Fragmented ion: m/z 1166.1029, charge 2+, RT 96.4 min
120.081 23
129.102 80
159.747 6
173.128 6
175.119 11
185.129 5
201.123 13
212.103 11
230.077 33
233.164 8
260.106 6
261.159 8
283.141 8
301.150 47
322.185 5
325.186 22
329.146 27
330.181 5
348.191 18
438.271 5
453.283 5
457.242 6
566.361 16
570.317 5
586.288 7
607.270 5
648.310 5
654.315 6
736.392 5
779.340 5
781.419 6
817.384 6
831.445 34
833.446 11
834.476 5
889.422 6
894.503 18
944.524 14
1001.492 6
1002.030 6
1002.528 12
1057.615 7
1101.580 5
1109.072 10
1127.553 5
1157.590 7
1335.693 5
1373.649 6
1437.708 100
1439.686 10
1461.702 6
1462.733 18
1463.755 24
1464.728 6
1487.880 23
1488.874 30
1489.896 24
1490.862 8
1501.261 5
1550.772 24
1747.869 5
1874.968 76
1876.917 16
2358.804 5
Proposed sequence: N(deam)GGVKPNIIPSYSELIYYFR [80%]
Neutral mass: 2330.191 Da
Fragment annotation: y11 (1437.708), y15 (1874.968), a4 (301.150), b3 (230.077), b4 (329.146), y12 (1550.772), imm F (120.081), internal-PNI (325.186), b9 (894.503), y16²⁺ 13C (1002.528), y1 (175.119), b16-H2O²⁺ (833.446), prec-NH3²⁺ (1157.590), y16²⁺ (1002.030), b5 (457.242), b8 (781.419), y4 (648.310), internal-KPNI (453.283), internal-PNII (438.271), y2 (322.185)

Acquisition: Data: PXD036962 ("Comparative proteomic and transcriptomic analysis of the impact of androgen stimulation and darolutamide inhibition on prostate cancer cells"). Species: Homo sapiens. Recorded for this sample: strain: VCaP; material: prostate cancer cell line. The peptides come from proteins digested with trypsin. Fragmentation was carried out by HCD, with Q Exactive Plus as the instrument.